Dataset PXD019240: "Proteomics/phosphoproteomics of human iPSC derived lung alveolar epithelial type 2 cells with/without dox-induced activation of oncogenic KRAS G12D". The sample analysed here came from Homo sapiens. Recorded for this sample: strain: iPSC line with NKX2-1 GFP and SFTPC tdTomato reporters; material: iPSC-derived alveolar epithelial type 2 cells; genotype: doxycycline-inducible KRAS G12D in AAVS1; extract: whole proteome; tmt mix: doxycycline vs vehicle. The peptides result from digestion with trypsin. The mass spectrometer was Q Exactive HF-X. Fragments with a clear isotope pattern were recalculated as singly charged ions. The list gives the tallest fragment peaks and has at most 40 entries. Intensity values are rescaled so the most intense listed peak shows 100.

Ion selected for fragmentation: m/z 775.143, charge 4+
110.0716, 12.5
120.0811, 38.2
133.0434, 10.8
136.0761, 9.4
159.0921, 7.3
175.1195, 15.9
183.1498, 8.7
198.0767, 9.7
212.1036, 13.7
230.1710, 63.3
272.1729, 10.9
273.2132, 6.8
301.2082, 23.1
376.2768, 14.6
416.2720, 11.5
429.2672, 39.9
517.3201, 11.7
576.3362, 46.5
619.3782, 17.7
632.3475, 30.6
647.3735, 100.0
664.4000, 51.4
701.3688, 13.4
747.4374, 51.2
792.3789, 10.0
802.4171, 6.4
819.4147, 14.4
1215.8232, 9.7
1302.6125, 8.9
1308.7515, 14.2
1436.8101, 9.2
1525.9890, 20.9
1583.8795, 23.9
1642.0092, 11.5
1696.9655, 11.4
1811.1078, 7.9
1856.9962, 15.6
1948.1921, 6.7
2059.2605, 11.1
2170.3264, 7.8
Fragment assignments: tag ion 230.1710; Imm-F 120.0811; b4+ 632.3475; y11+ 1583.8795; y1+ 175.1195; y13+ 1856.9962; y9+ 1308.7515; b3+ 517.3201; b2+ 416.2720; y12+ 1696.9655; Imm-C(cam) 133.0434; b5+ 792.3789; y10+ 1436.8101
Likeliest peptide: [+229.1629]-SVTDC[+57.0215]TSNFC[+57.0215]LFQSNSK[+229.1629]DLLFR
Certainty: strong, 90%
Mods: a TMT 6/10/11-plex tag on the N-terminus, carbamidomethylation on C5, carbamidomethylation on C10 and a TMT 6/10/11-plex tag on K17
Formula: C129[13C]8H215N33[15N]2O42S2
Share of listed intensity explained: 33%
Cleavages seen: 10 of 21
Protein match: Serotransferrin (TF, Q29443)
Order taken from the database: S1-V2, T6-F9, S14-F21